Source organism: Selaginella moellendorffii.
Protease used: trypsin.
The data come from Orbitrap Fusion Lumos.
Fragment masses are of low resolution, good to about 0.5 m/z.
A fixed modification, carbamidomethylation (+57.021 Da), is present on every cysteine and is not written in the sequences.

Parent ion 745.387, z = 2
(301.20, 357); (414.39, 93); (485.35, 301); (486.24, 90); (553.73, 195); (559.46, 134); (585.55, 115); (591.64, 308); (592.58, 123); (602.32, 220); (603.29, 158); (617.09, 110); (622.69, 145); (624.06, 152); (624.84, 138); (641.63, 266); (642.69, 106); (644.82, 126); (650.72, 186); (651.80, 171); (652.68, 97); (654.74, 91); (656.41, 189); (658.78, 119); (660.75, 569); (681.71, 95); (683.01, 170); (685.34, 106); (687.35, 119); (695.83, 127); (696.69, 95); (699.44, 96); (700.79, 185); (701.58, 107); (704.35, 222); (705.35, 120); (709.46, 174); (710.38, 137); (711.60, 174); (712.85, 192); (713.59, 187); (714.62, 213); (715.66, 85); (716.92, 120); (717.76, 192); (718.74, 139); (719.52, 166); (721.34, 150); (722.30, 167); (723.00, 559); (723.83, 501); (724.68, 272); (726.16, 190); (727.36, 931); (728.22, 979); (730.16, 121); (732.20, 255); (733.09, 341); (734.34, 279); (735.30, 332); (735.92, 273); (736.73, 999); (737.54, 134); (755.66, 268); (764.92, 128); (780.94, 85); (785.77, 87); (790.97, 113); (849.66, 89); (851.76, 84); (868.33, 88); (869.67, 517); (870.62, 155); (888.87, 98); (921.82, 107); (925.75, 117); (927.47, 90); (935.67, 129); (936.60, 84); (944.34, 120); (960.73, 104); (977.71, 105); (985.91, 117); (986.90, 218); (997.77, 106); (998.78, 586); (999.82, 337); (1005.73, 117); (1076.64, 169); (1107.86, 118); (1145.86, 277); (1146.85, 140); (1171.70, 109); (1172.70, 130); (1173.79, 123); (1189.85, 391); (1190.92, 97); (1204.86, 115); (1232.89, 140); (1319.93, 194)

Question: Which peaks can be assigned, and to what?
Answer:
301.20	y3 +GPK
414.39	y4 +I
485.35	y5 +A
641.63	y7 +GV
755.66	y8 +N
869.67	y9 +N
998.78	y10 +E
1145.86	y11 +F
1232.89	y12 +S
1319.93	y13 +S
660.75	y13 2+
735.30	b7
849.66	b8 +N
1005.73	b10 +GV
1076.64	b11 +A
1189.85	b12 +I
1171.70	b12-H2O
1172.70	b12-NH3
736.73	prec-H2O 2+
486.24	y5 iso1
642.69	y7 iso1
870.62	y9 iso1
999.82	y10 iso1
1146.85	y11 iso1
1190.92	b12 iso1

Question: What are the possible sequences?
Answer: VASSFENNGVAIGPK
Estimated confidence: near certain

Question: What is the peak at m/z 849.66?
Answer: For m/z 849.66, the assignment is b8: the first 8 residues (VASSFENN), charge 1+.

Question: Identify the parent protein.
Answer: Beta-glucosidase (SELMODRAFT_268527, D8SF54), residues 362 to 376; it is shared, with other genes numbering 1.